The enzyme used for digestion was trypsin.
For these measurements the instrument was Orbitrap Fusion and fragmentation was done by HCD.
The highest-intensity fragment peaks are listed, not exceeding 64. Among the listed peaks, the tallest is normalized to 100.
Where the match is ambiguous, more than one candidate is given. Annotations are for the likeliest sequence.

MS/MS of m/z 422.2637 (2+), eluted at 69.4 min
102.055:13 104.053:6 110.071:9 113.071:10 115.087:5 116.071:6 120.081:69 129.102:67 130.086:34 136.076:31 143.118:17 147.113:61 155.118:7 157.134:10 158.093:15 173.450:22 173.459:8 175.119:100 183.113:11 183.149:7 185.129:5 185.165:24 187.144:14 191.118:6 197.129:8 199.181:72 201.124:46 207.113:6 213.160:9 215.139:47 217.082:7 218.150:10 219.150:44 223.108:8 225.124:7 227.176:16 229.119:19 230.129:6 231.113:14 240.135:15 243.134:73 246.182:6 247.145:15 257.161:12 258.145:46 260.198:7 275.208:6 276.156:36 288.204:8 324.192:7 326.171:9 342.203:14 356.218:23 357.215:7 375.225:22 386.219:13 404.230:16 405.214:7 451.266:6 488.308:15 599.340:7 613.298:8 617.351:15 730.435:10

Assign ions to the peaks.
147.113 y1 +K; 276.156 y2 +E; 375.225 y3 +V; 488.308 y4 +L; 617.351 y5 +E; 730.435 y6 +I; 227.176 b2 +LI; 356.218 b3 +E; 129.102 y1-H2O; 130.086 y1-NH3; 258.145 y2-H2O; 357.215 y3-H2O; 599.340 y5-H2O; 199.181 a2; 324.192 internal-ELV-H2O; 342.203 internal-ELV; 102.055 E immonium

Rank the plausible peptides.
* LIELVEK 0.90